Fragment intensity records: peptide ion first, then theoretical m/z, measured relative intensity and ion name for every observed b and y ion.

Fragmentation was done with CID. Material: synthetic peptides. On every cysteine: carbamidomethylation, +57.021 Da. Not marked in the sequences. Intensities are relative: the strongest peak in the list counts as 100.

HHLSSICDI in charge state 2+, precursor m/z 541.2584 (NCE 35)
238.124 3 b4++
247.129 13 y2
275.125 4 b2
338.182 1 b6++
388.209 6 b3
407.159 23 y3
418.198 16 b7++
475.711 100 b8++
520.244 8 y4
562.273 3 b5
607.276 3 y5
675.357 26 b6
694.308 4 y6
807.392 1 y7
835.388 20 b7
944.451 1 y8
950.415 9 b8

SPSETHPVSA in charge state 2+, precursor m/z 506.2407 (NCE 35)
177.087 24 y2
185.092 29 b2
272.124 4 b3
276.155 1 y3
306.161 1 y6++
320.140 1 b6++
373.208 47 y4
401.167 15 b4
414.198 27 y8++
418.201 94 b8++
461.717 100 b9++
462.725 62 y9++
510.267 1 y5
611.315 32 y6
639.273 41 b6
740.357 13 y7
827.389 58 y8
835.394 43 b8
922.427 3 b9
924.442 1 y9

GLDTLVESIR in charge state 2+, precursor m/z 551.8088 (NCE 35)
171.113 2 b2
175.119 6 y1
286.140 4 b3
288.203 12 y2
302.177 1 y5++
375.235 20 y3
387.187 10 b4
409.243 1 y7++
466.756 5 y8++
500.271 61 b5
504.278 40 y4
599.340 28 b6
603.346 100 y5
716.430 14 y6
728.383 29 b7
815.415 9 b8
817.478 9 y7
928.499 9 b9
932.505 13 y8
1045.589 1 y9

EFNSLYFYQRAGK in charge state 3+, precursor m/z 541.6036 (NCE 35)
204.134 1 y2
216.140 1 y4++
275.171 1 y3
277.118 1 b2
280.169 3 y5++
391.161 1 b3
431.272 1 y4
478.193 1 b4
559.331 1 y5
573.309 100 y9++
591.277 1 b5
616.825 52 y10++
673.846 54 y11++
674.820 7 b10++
710.338 1 b11++
722.394 1 y6
747.380 1 y12++
754.341 1 b6
869.463 1 y7
901.409 1 b7
1032.526 1 y8
1064.472 1 b8
1192.531 1 b9